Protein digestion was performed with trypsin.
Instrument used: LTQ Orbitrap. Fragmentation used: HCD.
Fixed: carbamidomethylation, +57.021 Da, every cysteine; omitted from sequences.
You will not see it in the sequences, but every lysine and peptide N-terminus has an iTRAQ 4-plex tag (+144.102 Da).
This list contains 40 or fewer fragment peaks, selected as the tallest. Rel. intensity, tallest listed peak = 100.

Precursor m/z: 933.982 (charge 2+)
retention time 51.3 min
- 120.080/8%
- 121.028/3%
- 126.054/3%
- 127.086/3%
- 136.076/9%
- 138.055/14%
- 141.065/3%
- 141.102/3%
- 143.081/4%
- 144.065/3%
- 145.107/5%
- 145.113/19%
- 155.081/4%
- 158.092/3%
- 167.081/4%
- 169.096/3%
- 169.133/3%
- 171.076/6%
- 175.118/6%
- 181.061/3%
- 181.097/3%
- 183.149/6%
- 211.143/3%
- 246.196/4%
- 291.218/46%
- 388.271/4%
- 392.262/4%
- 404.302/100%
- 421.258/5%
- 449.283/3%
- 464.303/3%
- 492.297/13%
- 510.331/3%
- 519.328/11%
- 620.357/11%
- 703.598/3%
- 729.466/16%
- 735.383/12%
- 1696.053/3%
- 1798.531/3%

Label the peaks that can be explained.
291.218: y1, 404.302: y2, 519.328: y3, 729.466: y5, 421.258: b2, 492.297: b3, 620.357: b4, 735.383: b5, 464.303: a3, 183.149: int. PI-CO, 211.143: int. PI, 136.076: imm. Y

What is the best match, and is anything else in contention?
- LYAQDADGCPIDIK | almost certain

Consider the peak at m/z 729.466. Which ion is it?
Assignment for m/z 729.466: y5, i.e. the last 5 residues (PIDIK), charge 1+.